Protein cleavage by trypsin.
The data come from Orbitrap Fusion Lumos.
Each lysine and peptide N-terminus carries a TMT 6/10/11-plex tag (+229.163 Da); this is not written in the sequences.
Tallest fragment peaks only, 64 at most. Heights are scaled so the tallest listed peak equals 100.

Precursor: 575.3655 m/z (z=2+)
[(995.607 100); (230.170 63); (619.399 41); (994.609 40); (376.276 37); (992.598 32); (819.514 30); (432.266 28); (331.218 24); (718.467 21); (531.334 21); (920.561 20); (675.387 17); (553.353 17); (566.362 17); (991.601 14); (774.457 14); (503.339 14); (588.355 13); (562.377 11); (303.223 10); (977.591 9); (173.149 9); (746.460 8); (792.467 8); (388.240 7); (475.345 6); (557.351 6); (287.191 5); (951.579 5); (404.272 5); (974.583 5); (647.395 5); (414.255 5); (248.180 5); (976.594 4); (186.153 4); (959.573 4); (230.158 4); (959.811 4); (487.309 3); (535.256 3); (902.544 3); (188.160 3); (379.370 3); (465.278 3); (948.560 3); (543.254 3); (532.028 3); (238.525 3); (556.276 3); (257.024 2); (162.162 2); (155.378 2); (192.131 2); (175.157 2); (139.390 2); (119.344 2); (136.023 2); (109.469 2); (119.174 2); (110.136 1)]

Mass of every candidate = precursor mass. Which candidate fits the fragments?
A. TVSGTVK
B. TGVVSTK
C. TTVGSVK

C, which is TTVGSVK. Number of matched b and y ions: 6 for A, 6 for B and 12 for C.

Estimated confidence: very high
Fragment matches: 230.17 [cleaved tag] | 303.22 [a1+] | 331.22 [b1+] | 376.28 [y1+] | 404.27 [a2+] | 414.26 [b2-H2O+] | 432.27 [b2+] | 475.35 [y2+] | 503.34 [a3+] | 531.33 [b3+] | 562.38 [y3+] | 566.36 [parent-H2O++] | 588.36 [b4+] | 619.40 [y4+] | 647.40 [a5+] | 675.39 [b5+] | 718.47 [y5+] | 746.46 [a6+] | 774.46 [b6+] | 819.51 [y6+]